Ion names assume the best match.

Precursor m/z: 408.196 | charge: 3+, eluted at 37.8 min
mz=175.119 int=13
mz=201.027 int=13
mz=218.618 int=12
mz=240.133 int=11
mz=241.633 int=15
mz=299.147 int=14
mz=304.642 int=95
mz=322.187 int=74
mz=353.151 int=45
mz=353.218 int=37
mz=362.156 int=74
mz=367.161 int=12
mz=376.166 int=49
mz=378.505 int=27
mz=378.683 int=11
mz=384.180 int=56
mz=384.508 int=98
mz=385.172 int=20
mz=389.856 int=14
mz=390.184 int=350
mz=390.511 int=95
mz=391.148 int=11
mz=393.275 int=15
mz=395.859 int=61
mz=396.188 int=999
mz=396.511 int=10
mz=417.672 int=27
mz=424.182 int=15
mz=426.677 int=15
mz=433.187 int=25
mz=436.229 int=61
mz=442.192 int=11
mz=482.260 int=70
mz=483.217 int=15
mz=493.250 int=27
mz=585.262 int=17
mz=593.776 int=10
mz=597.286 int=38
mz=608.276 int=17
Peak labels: y1 at 175.119; y2 at 322.187; y3 at 436.229; y3++ at 218.618; y4 at 493.250; y5 at 608.276; y5++ at 304.642; y6++ at 362.156; y7++ at 426.677; y8++ at 483.217; y6-H2O++ at 353.151; y7-H2O++ at 417.672; b2-H2O at 240.133; b3-H2O at 353.218; b4-H2O at 482.260; b4-H2O++ at 241.633; b5-H2O at 597.286; b5-H2O++ at 299.147; b7-H2O++ at 385.172; b8-H2O++ at 442.192
Possible peptides:
#1 EKIEDN[+0.9840]GNFR 99%
Calculated mass: 1221.5626 Da; Bonds covered: 8 of 9; Precursor neutral mass: 1221.566 Da; Order taken from the database: E1-K2

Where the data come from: Digestion protease: trypsin. Note that the data were acquired on LTQ Orbitrap with CID fragmentation.